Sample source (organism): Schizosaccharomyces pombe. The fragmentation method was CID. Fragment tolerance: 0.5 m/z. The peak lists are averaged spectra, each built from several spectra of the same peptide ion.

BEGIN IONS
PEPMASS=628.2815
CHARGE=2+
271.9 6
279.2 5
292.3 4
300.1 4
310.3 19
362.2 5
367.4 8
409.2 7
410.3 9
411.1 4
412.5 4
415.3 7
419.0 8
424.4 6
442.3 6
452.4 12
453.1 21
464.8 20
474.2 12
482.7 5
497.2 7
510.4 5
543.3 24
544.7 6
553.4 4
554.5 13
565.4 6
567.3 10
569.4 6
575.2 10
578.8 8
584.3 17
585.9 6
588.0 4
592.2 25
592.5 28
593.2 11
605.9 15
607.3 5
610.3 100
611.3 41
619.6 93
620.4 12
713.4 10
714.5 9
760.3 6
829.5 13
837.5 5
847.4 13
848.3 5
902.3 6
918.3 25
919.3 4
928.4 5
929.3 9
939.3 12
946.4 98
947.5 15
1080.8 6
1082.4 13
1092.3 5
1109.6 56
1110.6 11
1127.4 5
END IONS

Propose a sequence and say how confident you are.
RC(cam)PEC(cam)GSVYK (99%)

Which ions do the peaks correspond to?
310.3 → y2
409.2 → y3
553.4 → y5
713.4 → y6
939.3 → y8
543.3 → b4
760.3 → b6
847.4 → b7
946.4 → b8
1109.6 → b9
292.3 → y2-18
1082.4 → y9-17
300.1 → b2-17
829.5 → b7-18
928.4 → b8-18
929.3 → b8-17
619.6 → p-18(2+)
848.3 → b7 13C
947.5 → b8 13C
1110.6 → b9 13C

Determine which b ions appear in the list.
b4, b6, b7, b8 and b9.